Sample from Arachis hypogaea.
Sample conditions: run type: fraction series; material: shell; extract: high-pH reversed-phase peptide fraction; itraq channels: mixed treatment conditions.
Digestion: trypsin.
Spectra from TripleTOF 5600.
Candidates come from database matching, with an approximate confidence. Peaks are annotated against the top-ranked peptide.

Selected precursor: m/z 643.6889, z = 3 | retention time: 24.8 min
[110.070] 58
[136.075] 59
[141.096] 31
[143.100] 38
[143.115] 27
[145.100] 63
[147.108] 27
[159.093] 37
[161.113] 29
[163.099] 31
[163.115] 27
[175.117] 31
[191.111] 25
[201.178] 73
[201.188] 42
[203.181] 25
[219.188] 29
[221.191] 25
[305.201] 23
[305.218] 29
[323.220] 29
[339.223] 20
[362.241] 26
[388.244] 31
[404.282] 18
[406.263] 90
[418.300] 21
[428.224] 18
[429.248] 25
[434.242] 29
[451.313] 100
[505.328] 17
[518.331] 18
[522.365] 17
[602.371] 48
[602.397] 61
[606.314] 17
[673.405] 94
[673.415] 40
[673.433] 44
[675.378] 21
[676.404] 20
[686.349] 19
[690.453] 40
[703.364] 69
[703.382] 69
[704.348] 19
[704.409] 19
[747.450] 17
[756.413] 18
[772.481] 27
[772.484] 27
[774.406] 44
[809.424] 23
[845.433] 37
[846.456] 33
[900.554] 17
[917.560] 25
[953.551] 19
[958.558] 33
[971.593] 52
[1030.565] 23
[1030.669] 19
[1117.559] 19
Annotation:
m/z 175.117: y1 +R
m/z 606.314: y6
m/z 703.382: y7 +P
m/z 774.406: y8 +A
m/z 845.433: y9 +A
m/z 958.558: y10 +L
m/z 406.263: b1 +(itraq8)-T
m/z 602.371: b3 +PV
m/z 673.415: b4 +A
m/z 772.484: b5 +V
m/z 900.554: b6 +Q
m/z 971.593: b7 +A
m/z 686.349: y7-NH3
m/z 756.413: y8-H2O
m/z 953.551: b7-H2O
Rank 1: (itraq8)-TPVAVQALAAPSSISGR
Assignment confidence: high
Lower-ranked matches: none
Elemental formula: C77[13C]7H145N24[15N]O26
Mass error: -28.4 ppm
Intensity explained: 25%
Cleavages seen: 11 of 16
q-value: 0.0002
Precursor neutral mass: 1928.045 Da